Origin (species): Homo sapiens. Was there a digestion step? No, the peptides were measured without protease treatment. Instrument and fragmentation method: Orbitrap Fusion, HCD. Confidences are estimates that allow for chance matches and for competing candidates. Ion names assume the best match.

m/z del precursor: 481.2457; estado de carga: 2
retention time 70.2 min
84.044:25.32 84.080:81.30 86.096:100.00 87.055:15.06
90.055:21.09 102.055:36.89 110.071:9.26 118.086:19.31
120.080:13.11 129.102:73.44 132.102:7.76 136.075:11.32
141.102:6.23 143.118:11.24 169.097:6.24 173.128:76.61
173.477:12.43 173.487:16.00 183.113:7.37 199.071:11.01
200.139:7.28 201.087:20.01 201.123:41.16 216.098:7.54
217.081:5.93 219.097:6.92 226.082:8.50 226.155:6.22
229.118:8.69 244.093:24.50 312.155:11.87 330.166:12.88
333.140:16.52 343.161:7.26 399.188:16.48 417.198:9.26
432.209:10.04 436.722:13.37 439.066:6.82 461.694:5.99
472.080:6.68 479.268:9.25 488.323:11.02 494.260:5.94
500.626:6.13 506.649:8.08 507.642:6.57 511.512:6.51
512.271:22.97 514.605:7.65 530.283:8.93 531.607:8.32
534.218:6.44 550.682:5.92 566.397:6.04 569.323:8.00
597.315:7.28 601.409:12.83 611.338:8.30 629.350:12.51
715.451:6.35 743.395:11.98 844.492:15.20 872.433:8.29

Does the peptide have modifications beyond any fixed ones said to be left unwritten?
Nope.

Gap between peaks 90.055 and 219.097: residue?
The observed gap, 129.042, agrees with the residue mass of glutamate (E), 129.043.

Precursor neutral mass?
Multiplying (m/z − 1.00728) by 2 gives a neutral mass of 960.477 Da.

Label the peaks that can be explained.
immonium L/I	86.096
a2	173.128
b2	201.123
immonium E	102.055
immonium E-H2O	84.044
int NE	244.093
b5-H2O	512.271
y1	90.055
y2-H2O	201.087
y3	333.140
b4-H2O	399.188
immonium N	87.055
b3	330.166
b6	629.350
b7	743.395
b3-H2O	312.155
int ES-H2O	199.071
y4	432.209
b4	417.198
b5	530.283
int NE-H2O	226.082
b6-H2O	611.338
b8	872.433
int NE-CO	216.098
b2-H2O	183.113
int VNE	343.161
y2	219.097
int ES	217.081

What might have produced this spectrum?
SLESIVNEA (almost certain)

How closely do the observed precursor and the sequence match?
m/z calculated: 481.2455. Resulting error: +0.5 ppm.

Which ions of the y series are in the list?
y1, y2, y3 and y4.